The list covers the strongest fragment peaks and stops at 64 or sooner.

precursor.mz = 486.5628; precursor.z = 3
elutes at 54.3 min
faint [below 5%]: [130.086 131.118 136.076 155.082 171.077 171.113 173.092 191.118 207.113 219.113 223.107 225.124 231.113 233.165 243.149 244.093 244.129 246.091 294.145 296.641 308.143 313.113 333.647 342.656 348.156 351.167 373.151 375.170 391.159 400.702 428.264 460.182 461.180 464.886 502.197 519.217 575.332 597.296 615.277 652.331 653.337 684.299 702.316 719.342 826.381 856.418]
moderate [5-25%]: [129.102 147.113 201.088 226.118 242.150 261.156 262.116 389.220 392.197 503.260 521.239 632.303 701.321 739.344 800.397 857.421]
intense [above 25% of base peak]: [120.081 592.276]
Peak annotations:
| m/z | ion |
|---|---|
| 147.113 | y_1 |
| 261.156 | y_2 |
| 392.197 | y_3 |
| 521.239 | y_4 |
| 592.276 | y_5 |
| 296.641 | y_5 2+ |
| 739.344 | y_6 |
| 826.381 | y_7 |
| 242.150 | b_2 |
| 389.220 | b_3 |
| 503.260 | b_4 |
| 632.303 | b_5 |
| 719.342 | b_6 |
| 129.102 | y_1-H2O |
| 130.086 | y_1-NH3 |
| 244.129 | y_2-NH3 |
| 375.170 | y_3-NH3 |
| 225.124 | b_2-NH3 |
| 615.277 | b_5-NH3 |
| 701.321 | b_6-H2O |
| 702.316 | b_6-NH3 |
| 173.092 | int AE-CO |
| 191.118 | int FA-CO |
| 201.088 | int AE |
| 219.113 | int FA |
| 244.093 | int NE |
| 246.091 | int MN |
| 262.116 | int FN |
| 348.156 | int FAE |
| 373.151 | int FNE-H2O |
| 391.159 | int FNE |
| 519.217 | int QFNE |
| 120.081 | F immonium |
Putative IDs:
1. IQFNESFAEMNK [very strong, 99%]
Modified residues: none
Intensity explained: 78%
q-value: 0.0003
From protein: Cytochrome c oxidase subunit 4 isoform 1, mitochondrial (Cox4i1, P10888)
Taxon: Rattus norvegicus
Observed mass: 1456.667 Da

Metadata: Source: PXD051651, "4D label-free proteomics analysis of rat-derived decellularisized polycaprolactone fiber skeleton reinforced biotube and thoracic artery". In terms of species, the sample is from Rattus norvegicus. Peptides were produced with trypsin as the protease. Recorded with HCD fragmentation (instrument: Orbitrap Fusion).